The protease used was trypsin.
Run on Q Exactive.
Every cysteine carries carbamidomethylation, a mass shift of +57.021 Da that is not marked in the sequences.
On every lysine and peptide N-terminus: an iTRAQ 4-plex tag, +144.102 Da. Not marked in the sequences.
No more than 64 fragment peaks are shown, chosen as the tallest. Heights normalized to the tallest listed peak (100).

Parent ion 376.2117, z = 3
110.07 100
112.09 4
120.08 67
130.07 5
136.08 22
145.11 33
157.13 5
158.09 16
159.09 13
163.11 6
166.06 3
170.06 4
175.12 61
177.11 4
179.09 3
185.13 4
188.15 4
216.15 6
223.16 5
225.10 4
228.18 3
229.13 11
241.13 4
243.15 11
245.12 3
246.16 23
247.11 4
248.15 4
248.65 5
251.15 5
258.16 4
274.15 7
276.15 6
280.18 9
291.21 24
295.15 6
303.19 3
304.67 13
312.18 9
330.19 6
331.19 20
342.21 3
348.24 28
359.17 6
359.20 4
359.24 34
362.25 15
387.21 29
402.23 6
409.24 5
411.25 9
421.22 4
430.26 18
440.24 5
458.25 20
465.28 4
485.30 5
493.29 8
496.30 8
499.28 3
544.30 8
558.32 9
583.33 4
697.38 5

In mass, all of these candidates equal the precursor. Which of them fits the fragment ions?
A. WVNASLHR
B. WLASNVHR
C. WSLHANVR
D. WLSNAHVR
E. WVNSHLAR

E

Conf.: high, 99%
Identified fragments:
| m/z | ion |
|---|---|
| 175.12 | y1 +R |
| 246.16 | y2 +A |
| 359.24 | y3 +L |
| 496.30 | y4 +H |
| 248.65 | y4^2 |
| 583.33 | y5 +S |
| 697.38 | y6 +N |
| 331.19 | b1 +W |
| 430.26 | b2 +V |
| 544.30 | b3 +N |
| 158.09 | y1-NH3 |
| 229.13 | y2-NH3 |
| 342.21 | y3-NH3 |
| 303.19 | a1 |
| 157.13 | int LA-CO |
| 185.13 | int LA |
| 223.16 | int HL-CO |
| 225.10 | int SH |
| 251.15 | int HL |
| 110.07 | imm H |
| 112.09 | imm R-NH3 |
| 159.09 | imm W |
| 145.11 | intact tag |